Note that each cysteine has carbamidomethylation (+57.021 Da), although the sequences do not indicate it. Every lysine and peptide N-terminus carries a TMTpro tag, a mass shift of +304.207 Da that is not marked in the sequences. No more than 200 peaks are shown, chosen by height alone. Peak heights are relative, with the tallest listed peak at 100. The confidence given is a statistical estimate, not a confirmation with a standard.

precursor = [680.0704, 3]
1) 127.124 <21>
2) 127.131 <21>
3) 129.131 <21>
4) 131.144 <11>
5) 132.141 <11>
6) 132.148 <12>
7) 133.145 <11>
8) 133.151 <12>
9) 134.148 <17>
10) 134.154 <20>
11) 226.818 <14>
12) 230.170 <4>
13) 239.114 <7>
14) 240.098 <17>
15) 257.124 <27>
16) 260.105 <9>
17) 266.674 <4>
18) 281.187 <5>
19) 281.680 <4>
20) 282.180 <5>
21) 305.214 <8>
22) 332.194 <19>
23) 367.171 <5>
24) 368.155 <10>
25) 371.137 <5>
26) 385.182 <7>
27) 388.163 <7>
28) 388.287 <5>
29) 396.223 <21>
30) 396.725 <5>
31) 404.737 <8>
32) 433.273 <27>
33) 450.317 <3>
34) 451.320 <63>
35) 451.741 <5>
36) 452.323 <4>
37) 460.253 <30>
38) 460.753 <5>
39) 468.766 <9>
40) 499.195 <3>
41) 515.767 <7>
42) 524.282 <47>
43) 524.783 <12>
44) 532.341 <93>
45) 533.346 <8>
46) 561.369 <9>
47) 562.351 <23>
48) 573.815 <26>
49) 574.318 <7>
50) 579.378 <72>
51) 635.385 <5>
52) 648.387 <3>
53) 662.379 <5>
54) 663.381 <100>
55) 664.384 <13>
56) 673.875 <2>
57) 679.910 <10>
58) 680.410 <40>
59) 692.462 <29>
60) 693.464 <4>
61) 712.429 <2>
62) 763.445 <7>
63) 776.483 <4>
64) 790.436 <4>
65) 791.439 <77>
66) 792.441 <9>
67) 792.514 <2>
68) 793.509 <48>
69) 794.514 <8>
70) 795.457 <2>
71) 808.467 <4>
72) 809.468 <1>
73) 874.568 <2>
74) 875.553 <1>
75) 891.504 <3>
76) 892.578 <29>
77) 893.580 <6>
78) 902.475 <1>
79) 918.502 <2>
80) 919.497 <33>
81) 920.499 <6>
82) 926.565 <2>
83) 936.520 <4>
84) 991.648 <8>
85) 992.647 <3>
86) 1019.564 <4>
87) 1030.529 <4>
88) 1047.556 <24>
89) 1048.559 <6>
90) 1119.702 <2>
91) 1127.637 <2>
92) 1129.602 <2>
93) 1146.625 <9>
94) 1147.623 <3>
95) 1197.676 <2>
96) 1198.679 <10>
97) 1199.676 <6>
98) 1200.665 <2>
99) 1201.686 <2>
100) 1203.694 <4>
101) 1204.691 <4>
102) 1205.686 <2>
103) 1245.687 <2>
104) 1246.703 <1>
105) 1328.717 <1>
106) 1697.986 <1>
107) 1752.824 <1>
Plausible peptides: {"QVMQQQVVTLQK": "firm, 99%"}
PTMs: only the fixed ones
Elemental formula: C77[13C]14H158N20[15N]4O25S
Theoretical neutral mass: 2037.1902 Da
Mass error: -0.4 ppm
Matched intensity: 70%
Backbone bonds with an ion: 11 of 11
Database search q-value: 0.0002
Protein match: Uncharacterized protein (Bd0635, Q6MQ49)
Residues: 31-42
Observed mass: 2037.189 Da
Order taken from the database: none
Marked peaks: 663.381 b3, 532.341 b2, 791.439 b4, 579.378 y2, 451.320 y1, 793.509 y4, 919.497 b5, 692.462 y3, 892.578 y5, 257.124 internal QQ, 433.273 b1, 1047.556 b6, 562.351 y2-NH3, 127.124 reporter ion, 127.131 reporter ion, 129.131 reporter ion, 134.154 reporter ion, 134.148 reporter ion, 664.384 b3 M+1, 133.151 reporter ion, 132.148 reporter ion, 133.145 reporter ion, 132.141 reporter ion, 131.144 reporter ion, 1146.625 b7, 792.441 b4 M+1, 561.369 y2-H2O, 260.105 internal MQ, 991.648 y6, 533.346 b2 M+1, 794.514 y4 M+1, 305.214 tag ion, 388.163 internal MQQ, 763.445 a4, 385.182 internal QQQ, 920.499 b5 M+1, 1048.559 b6 M+1, 893.580 y5 M+1, 635.385 a3, 281.680 y2-NH3(2+), 1030.529 b6-NH3, 693.464 y3 M+1, 1019.564 a6, 776.483 y4-NH3, 452.323 y1 M+1, 1147.623 b7 M+1, 891.504 a5, 992.647 y6 M+1, 874.568 y5-H2O, 1245.687 b8, 1129.602 b7-NH3, 1119.702 y7, 902.475 b5-NH3, 875.553 y5-NH3

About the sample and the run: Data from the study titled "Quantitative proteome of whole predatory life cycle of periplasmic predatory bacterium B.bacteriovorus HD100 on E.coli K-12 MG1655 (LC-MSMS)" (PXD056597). Sample organism: Bdellovibrio bacteriovorus HD100. Sample conditions: strain: HD100 and K-12 MG1655; material: cell pellet; genotype: wild type; medium: Ca/HEPES buffer. Proteins were digested with trypsin. These spectra were measured on Orbitrap Fusion Lumos.